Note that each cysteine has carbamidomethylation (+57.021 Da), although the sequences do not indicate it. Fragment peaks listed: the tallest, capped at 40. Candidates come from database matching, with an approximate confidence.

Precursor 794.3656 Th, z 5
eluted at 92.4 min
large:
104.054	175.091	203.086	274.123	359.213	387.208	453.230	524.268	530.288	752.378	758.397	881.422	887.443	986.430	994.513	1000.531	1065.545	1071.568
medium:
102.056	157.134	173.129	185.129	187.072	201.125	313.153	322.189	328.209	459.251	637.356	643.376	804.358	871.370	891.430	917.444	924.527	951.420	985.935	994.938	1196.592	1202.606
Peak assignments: 102.056 -> imm. E | 104.054 -> imm. M | 157.134 -> int. AI-CO | 173.129 -> int. IS-CO | 175.091 -> a2+ | 185.129 -> int. AI | 187.072 -> int. GE | 201.125 -> int. IS | 203.086 -> b2+ | 274.123 -> b3+ | 313.153 -> int. PSQ | 322.189 -> y2+ | 359.213 -> a4+ | 387.208 -> b4+ | 453.230 -> y3+ | 524.268 -> y4+ | 637.356 -> y5+ | 752.378 -> y6+ | 804.358 -> b8+ | 881.422 -> y7+ | 917.444 -> b9+ | 951.420 -> b18++ | 985.935 -> b19-H2O++ | 986.430 -> b19-NH3++ | 994.513 -> y8+ | 994.938 -> b19++ | 1065.545 -> y9+ | 1196.592 -> y10+
Leading candidate: MAAISESNINLCGSHCGVSIGEDGPSQMALEDLAMFR
Probability correct: 0.90
Chemical formula: C163H263N47O58S5
Calculated mass: 3966.7679 Da
Organism: Homo sapiens
Residues whose order the peaks leave open: M1-A2, S5-N8, N10-V18, I20-Q27, F36-R37

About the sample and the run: Species of origin: Homo sapiens. The peptides result from digestion with trypsin. Fragmentation was done with HCD.